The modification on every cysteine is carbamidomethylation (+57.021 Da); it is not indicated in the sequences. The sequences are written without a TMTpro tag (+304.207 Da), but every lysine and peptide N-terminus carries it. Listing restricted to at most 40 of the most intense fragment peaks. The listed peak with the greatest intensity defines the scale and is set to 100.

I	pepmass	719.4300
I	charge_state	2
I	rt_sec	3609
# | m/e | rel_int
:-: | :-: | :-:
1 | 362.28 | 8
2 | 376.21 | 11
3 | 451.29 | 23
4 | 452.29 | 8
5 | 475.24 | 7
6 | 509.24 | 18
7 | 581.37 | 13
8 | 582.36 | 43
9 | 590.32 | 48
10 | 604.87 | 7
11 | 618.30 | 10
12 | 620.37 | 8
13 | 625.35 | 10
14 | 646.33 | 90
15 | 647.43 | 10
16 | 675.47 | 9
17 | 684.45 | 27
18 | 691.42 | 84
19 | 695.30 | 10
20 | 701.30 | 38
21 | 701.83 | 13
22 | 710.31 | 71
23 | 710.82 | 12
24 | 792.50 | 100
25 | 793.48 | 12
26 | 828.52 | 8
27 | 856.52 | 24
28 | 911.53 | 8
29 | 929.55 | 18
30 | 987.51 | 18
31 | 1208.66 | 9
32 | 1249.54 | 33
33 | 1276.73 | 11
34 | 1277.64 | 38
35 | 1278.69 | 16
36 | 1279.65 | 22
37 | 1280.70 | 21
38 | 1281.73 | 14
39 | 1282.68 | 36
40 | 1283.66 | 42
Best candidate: GFHPIMK (prob. 99%)
PTMs: only the fixed ones | Calculated monoisotopic mass: 1436.8459 Da | Precursor error: -0.3 ppm | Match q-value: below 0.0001 | Protein match: Maltose/maltodextrin ABC transporter, substrate binding periplasmic protein MalE (KY5_2223, A0A291Q685) | Location: 371-377 | Residues whose order the peaks leave open: none
Ions assigned: 362.28 = b1, 451.29 = y1, 452.29 = y1 isotope, 509.24 = b2, 582.36 = y2, 618.30 = a3, 646.33 = b3, 647.43 = b3 isotope, 695.30 = y3, 710.31 = precursor-H2O^2+, 792.50 = y4, 793.48 = y4 isotope, 828.52 = a5, 856.52 = b5, 911.53 = y5-H2O, 929.55 = y5, 987.51 = b6

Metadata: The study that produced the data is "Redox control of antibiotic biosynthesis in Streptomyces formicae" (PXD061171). This one is from Streptomyces formicae. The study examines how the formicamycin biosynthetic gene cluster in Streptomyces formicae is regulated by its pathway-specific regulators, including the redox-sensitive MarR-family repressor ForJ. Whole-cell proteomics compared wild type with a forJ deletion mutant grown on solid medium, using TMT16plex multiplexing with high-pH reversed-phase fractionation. Protease: trypsin. Mass spectrometer: Orbitrap Eclipse. Fragmentation method: CID. Fragment m/z values are accurate only to about 0.5.